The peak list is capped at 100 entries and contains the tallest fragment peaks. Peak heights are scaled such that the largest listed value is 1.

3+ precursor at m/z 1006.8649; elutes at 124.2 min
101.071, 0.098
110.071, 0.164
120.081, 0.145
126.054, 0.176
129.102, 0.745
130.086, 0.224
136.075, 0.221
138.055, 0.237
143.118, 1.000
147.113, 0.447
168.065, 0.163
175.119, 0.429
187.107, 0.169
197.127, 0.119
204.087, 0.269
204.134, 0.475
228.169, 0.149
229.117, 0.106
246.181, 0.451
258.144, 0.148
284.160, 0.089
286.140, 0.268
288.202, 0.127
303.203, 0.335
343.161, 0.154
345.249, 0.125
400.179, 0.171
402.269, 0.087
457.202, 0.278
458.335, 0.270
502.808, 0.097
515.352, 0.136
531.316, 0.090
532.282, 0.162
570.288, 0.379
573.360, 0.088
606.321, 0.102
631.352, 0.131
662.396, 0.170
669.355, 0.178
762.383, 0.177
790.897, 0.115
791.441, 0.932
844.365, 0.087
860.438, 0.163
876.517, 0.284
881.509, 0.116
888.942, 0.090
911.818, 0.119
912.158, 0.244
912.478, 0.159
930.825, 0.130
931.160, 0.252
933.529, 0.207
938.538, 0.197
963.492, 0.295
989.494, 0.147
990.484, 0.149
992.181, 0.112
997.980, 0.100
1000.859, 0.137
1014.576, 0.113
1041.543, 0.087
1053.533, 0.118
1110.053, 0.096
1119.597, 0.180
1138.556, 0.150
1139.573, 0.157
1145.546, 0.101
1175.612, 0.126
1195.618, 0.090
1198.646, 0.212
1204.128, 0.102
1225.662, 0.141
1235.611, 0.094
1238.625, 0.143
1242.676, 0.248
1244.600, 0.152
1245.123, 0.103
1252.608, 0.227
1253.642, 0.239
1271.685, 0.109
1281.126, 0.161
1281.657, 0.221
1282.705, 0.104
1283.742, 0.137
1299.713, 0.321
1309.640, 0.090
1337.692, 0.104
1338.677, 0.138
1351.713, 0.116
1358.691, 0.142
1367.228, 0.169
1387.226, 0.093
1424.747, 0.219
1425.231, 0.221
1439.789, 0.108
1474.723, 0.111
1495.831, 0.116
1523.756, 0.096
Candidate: (cam)-IDGNLVIRPYTPVSSDDDKGFVDLVVK, leaning, 80%; ID(cam)GNLVIRPYTPVSSDDDKGFVDLVVK, doubtful, 10%
The fragments leave the site open.
Taxon: Mus musculus
Fragment ions (best match):
mz,ion
143.118,a1
129.102,y1-18
246.181,y2
147.113,y1
570.288,b5
1299.713,b11
876.517,y8
457.202,b4
458.335,y4
286.140,b2
912.158,y25^3 iso1
130.086,y1-17
136.075,immonium Y
1424.747,y26^2
1198.646,b10
938.538,b8
669.355,b6
762.383,y14^2
400.179,int. DGNL
1367.228,y25^2
860.438,y16^2
1281.126,b23^2
343.161,b3
228.169,y2-18
258.144,a2
120.081,immonium F
1000.859,p-18^3
1175.612,y21^2
345.249,y3
911.818,y25^3
1495.831,b13
502.808,y9^2
1523.756,y14
284.160,int. PVS
573.360,y5

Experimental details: Sample organism: Mus musculus. Conditions of this sample: genotype: wild type; material: bladder; extract: integral membrane fraction (carbonate-extracted); time: adult. Protease used: trypsin.